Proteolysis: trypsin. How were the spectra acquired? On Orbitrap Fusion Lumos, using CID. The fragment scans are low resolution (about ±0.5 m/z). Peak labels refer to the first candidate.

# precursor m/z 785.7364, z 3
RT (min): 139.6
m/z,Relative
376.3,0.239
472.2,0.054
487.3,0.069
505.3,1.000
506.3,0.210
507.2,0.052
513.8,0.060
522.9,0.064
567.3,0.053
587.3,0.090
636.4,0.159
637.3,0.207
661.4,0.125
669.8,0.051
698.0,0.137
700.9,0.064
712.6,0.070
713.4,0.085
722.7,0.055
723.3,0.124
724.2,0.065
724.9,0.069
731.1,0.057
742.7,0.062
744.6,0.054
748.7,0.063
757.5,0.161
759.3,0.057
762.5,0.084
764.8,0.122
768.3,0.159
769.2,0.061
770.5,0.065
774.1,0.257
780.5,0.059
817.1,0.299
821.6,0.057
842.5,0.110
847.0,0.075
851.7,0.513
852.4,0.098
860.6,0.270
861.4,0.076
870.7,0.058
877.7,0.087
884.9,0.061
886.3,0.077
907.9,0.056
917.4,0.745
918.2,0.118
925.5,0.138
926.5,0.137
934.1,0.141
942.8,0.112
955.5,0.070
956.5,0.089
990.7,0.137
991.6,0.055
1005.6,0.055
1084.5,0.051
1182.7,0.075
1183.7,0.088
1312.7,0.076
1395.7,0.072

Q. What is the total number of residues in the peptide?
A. 19 residues.

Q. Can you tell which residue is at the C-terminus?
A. Lysine, symbol K.

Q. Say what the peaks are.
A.
m/z 376.3: y1
m/z 505.3: y2
m/z 636.4: y3
m/z 723.3: y4
m/z 780.5: y5
m/z 522.9: y7 2+
m/z 587.3: y8 2+
m/z 700.9: y10 2+
m/z 757.5: y11 2+
m/z 942.8: y14 2+
m/z 472.2: b5
m/z 713.4: b7
m/z 842.5: b8
m/z 955.5: b9
m/z 1182.7: b11
m/z 817.1: b15 2+
m/z 860.6: b16 2+
m/z 487.3: y2-H2O
m/z 925.5: y6-H2O
m/z 567.3: b6-H2O
m/z 1395.7: b13-NH3
m/z 698.0: b13-H2O 2+
m/z 851.7: b16-H2O 2+
m/z 917.4: b17-H2O 2+
m/z 990.7: b18 2+ or y15-NH3 2+
m/z 506.3: y2 M+1
m/z 724.2: y4 M+1

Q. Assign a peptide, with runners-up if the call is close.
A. EAASILQELQVETYGSMEK(+229.16)
P(correct): 0.99
Other candidates: none

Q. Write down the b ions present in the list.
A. b5, b7, b8, b9, b11, b15 and b16.

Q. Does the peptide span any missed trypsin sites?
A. Zero missed sites.